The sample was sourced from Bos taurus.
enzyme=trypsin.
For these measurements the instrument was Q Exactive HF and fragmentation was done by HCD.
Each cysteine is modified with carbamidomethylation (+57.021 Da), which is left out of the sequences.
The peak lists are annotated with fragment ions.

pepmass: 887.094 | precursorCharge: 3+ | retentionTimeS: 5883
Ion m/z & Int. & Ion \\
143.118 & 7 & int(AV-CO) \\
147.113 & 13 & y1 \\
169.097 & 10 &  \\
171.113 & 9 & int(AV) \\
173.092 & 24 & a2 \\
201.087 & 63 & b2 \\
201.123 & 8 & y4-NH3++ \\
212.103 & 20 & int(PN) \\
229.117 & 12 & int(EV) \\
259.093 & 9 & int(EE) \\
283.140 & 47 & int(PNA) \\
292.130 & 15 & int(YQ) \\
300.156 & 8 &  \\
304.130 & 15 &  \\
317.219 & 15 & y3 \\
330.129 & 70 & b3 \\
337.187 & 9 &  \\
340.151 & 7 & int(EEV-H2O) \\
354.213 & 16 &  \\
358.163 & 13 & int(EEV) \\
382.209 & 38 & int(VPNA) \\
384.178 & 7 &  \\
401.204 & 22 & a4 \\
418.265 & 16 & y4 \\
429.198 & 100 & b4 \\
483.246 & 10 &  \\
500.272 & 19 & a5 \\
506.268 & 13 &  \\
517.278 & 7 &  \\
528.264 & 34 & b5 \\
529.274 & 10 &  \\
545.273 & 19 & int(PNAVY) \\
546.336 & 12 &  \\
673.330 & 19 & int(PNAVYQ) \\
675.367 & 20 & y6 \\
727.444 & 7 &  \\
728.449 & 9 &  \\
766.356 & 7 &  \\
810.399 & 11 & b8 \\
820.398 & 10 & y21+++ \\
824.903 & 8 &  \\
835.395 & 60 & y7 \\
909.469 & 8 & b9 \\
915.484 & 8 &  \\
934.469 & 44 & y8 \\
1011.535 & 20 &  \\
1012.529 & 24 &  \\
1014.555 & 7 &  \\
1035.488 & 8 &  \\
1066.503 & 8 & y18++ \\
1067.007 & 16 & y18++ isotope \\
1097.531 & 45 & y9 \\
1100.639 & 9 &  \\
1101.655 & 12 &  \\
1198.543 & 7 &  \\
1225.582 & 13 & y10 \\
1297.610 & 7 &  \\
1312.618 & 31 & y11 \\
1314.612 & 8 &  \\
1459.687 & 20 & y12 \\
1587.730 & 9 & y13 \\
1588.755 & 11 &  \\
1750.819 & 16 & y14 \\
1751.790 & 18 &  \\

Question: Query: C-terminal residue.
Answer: Lysine (K).

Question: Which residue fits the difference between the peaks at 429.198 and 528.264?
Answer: The gap comes to 99.066. The residue that fits is valine (V), residue mass 99.068.

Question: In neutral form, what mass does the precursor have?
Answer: Computed: 2658.260 Da. Method: (m/z − 1.00728) × 3.

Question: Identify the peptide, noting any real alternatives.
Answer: AEEVVPNAVYQFSQYVCEQTGLK [confident]